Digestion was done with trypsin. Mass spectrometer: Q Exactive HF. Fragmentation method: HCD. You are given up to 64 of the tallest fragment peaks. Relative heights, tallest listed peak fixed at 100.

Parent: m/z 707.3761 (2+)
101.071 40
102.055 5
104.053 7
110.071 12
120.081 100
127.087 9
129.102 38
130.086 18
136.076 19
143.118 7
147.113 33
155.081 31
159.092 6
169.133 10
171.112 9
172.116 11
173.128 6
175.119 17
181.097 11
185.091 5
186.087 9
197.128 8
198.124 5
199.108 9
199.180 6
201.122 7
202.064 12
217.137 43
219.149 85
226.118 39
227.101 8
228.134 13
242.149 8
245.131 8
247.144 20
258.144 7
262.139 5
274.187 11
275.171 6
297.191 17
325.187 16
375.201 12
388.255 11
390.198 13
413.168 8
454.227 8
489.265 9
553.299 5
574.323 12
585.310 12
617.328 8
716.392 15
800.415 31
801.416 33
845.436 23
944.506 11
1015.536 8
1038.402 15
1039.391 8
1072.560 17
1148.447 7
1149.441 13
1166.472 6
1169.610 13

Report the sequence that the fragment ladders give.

The precursor ion at m/z 707.3761 carries charge 2+, so its neutral mass is 1412.738 Da.

In the y series, reading runs from the C-terminus and begins at water plus a proton (19.018):
y1 147.113: +128.095 = K
y2 262.139: +115.026 = D
y? 390.198: +128.059 = possibly Q, or A + G
y? 489.265: +99.067 = V
y? 617.328: +128.063 = Q
y? 716.392: +99.064 = V
y? 845.436: +129.044 = E
y? 944.506: +99.070 = V
y? 1015.536: +71.030 = A
y? 1072.560: +57.024 = G
y? 1169.610: +97.050 = P
Subtract the last y ion from the whole peptide (MH+): 244.13 = possibly F + P, or L/I + M

Sequence with mass gaps: <244.13>PGAVEVQV<128.059>DK.

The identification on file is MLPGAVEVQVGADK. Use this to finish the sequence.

The gap of 244.13 is ML, calculated 244.125.
The gap of 128.059 is GA, calculated 128.059.
Whole peptide: calculated 1412.733 Da, measured 1412.738.

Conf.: firm
Labelled peaks: 101.071 is Imm-Q; 102.055 is Imm-E; 104.053 is Imm-M; 129.102 is y1-H2O; 130.086 is y1-NH3; 147.113 is y1; 217.137 is a2; 226.118 is internal-PGA; 228.134 is internal-GAV; 245.131 is b2; 262.139 is y2; 325.187 is internal-PGAV; 390.198 is y4; 454.227 is internal-PGAVE; 489.265 is y5; 553.299 is internal-PGAVEV; 585.310 is y12 2+; 617.328 is y6; 716.392 is y7; 845.436 is y8; 944.506 is y9; 1015.536 is y10; 1072.560 is y11; 1169.610 is y12